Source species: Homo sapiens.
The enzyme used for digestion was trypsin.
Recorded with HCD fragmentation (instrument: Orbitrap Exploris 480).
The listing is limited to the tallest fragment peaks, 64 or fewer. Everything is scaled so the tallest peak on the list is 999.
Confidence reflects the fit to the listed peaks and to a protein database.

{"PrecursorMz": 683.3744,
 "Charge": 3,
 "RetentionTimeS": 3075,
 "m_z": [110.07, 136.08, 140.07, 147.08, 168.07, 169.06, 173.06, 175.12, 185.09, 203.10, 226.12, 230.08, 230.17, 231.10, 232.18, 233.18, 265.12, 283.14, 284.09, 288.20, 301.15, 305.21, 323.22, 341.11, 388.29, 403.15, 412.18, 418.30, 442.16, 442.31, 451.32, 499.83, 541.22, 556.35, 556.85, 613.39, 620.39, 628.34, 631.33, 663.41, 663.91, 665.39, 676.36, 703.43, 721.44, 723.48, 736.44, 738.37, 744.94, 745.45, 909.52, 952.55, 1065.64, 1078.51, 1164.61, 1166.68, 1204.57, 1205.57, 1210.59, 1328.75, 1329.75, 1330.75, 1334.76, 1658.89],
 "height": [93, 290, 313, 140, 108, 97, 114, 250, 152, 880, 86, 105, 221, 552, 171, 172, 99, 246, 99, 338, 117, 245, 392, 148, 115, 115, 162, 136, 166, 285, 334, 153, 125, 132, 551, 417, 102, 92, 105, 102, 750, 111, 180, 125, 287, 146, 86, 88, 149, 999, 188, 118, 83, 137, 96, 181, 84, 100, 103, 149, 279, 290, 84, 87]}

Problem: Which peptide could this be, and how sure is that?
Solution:
#1 TEGDGVYTLNDK(tmtpro)K(tmtpro) - firm

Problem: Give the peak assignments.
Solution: 136.08 = imm. Y, 173.06 = GD internal, 203.10 = a2, 230.08 = ND internal, 231.10 = b2, 265.12 = YT internal, 305.21 = whole tag, 403.15 = b4, 442.16 = b5-H2O, 442.31 = y2 2+, 451.32 = y1, 499.83 = y3 2+, 541.22 = b6-H2O, 556.85 = y4 2+, 613.39 = y5 2+, 663.91 = y6 2+, 736.44 = y7-H2O 2+, 745.45 = y7 2+, 909.52 = y11 2+

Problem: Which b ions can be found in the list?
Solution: b2 and b4.

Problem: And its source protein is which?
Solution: Haptoglobin (HP, P00738), residues 60 to 72; it is shared, with other genes numbering 1.

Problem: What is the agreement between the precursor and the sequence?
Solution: The calculated m/z comes out at 683.3767, for an error of -3.4 ppm.

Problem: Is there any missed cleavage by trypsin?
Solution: After K12; 1 in total.